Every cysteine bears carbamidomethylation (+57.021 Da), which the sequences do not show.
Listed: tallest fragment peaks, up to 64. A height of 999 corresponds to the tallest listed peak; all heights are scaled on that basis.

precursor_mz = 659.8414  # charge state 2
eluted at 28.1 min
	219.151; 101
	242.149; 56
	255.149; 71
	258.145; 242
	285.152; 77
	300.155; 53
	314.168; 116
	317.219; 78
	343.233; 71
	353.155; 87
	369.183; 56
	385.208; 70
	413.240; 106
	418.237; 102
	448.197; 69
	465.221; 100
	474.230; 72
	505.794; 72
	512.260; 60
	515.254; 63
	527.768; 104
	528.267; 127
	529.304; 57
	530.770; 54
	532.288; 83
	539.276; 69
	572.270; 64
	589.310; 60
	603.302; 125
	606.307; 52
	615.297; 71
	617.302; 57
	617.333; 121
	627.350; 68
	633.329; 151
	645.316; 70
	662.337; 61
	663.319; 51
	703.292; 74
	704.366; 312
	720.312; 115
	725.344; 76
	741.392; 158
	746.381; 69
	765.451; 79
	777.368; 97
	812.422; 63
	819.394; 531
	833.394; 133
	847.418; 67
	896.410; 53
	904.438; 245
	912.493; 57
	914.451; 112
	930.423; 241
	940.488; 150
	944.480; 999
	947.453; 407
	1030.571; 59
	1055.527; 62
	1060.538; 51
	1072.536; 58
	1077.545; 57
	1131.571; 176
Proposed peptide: FVQPTESNLQR
Estimated confidence: 99%
Modified residues: none | Calculated monoisotopic mass: 1317.6677 Da | Precursor error: +0.4 ppm | Cleavages seen: 5 of 10 | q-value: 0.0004 | Termini: one end was not made by the enzyme | Order not fixed by the main ion series: F1-V2, S7-R11
Explained peaks:
a2: 219.151
y9-H2O^2: 527.768
y9-NH3^2: 528.267
y5: 617.333
y6: 746.381
y7: 847.418
y8: 944.480
y9-NH3: 1055.527
y9: 1072.536

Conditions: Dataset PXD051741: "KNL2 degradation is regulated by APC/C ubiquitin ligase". The analysed material came from Arabidopsis thaliana. Sample conditions: extract: IgG bead affinity purification, in-gel tryptic digest. Proteolytic enzyme: trypsin. Acquired on maXis.